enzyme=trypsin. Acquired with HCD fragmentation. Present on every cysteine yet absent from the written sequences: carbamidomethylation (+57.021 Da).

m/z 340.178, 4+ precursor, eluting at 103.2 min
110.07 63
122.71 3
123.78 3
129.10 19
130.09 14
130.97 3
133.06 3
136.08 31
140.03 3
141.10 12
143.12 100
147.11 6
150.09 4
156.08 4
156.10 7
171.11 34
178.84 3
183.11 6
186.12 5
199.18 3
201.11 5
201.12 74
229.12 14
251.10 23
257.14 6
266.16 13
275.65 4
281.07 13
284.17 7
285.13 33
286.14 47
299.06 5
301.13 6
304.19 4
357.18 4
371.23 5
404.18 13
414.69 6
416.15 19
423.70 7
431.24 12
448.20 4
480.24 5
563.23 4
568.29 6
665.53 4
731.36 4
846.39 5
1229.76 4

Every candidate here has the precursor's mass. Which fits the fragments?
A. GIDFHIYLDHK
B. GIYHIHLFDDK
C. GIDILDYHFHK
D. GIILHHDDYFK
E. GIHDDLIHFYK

Answer: C
Matches (b and y ions) = 5 for A, 2 for B, 10 for C, 2 for D and 2 for E.

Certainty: 99%
What each peak is: 110.07 (imm H), 129.10 (y1-H2O), 130.09 (y1-NH3), 136.08 (imm Y), 143.12 (a2), 147.11 (y1), 171.11 (b2), 201.12 (int(ID-CO)), 229.12 (int(ID)), 257.14 (int(HF-CO)), 266.16 (y2-H2O), 284.17 (y2), 285.13 (int(HF)), 286.14 (b3), 301.13 (int(YH)), 414.69 (y6-H2O(2+)), 416.15 (int(DYH)), 423.70 (y6(2+)), 431.24 (y3), 448.20 (int(YHF)), 480.24 (y7(2+)), 568.29 (y4), 731.36 (y5), 846.39 (y6)